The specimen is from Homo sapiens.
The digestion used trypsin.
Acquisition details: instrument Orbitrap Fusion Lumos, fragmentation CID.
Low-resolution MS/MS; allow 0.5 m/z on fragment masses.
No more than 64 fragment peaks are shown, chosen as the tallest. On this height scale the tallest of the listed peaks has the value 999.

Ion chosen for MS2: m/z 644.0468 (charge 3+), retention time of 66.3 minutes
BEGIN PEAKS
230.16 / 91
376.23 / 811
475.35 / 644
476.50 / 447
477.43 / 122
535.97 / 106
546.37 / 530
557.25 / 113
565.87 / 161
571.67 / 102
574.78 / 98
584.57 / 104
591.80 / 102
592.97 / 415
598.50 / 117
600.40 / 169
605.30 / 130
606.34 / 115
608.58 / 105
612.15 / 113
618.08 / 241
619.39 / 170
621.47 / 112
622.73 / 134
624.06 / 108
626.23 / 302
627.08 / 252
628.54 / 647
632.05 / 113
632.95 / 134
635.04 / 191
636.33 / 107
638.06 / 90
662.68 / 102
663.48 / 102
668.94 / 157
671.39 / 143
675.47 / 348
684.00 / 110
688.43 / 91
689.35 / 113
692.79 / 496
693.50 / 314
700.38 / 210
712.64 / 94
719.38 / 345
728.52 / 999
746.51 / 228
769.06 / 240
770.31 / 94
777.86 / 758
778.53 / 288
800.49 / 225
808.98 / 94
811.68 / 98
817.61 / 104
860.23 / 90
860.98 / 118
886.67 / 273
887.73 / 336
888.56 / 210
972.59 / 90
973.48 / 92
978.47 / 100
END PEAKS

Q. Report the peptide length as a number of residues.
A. Residues: 14.

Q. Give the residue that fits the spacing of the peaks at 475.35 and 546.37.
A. The peaks are 71.02 apart, matching alanine (A) with residue mass 71.04.

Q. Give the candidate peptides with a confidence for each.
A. SIIK[TMT6plex]EPESAAEAVK[TMT6plex]
Confidence: very strong

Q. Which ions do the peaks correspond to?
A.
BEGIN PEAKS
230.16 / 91 none
376.23 / 811 y1+
475.35 / 644 y2+
476.50 / 447 none
477.43 / 122 none
535.97 / 106 none
546.37 / 530 y3+
557.25 / 113 none
565.87 / 161 y9++
571.67 / 102 none
574.78 / 98 none
584.57 / 104 none
591.80 / 102 none
592.97 / 415 b9++
598.50 / 117 none
600.40 / 169 none
605.30 / 130 none
606.34 / 115 none
608.58 / 105 none
612.15 / 113 none
618.08 / 241 none
619.39 / 170 b10-H2O++
621.47 / 112 none
622.73 / 134 none
624.06 / 108 none
626.23 / 302 none
627.08 / 252 none
628.54 / 647 b10++
632.05 / 113 none
632.95 / 134 none
635.04 / 191 none
636.33 / 107 none
638.06 / 90 p-H2O+++
662.68 / 102 none
663.48 / 102 none
668.94 / 157 none
671.39 / 143 b4+
675.47 / 348 y4+
684.00 / 110 b11-H2O++
688.43 / 91 none
689.35 / 113 none
692.79 / 496 b11++
693.50 / 314 none
700.38 / 210 none
712.64 / 94 none
719.38 / 345 b12-H2O++
728.52 / 999 b12++
746.51 / 228 y5+
769.06 / 240 b13-H2O++
770.31 / 94 none
777.86 / 758 b13++
778.53 / 288 none
800.49 / 225 b5+ or y6-NH3+
808.98 / 94 y11++
811.68 / 98 none
817.61 / 104 y6+
860.23 / 90 none
860.98 / 118 none
886.67 / 273 none
887.73 / 336 none
888.56 / 210 none
972.59 / 90 none
973.48 / 92 none
978.47 / 100 none
END PEAKS

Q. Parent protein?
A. ATP-dependent clpX-like chaperone, mitochondrial (CLPX, O76031), residues 145 to 158.

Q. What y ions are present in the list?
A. y1, y2, y3, y4, y5, y6, y9 and y11.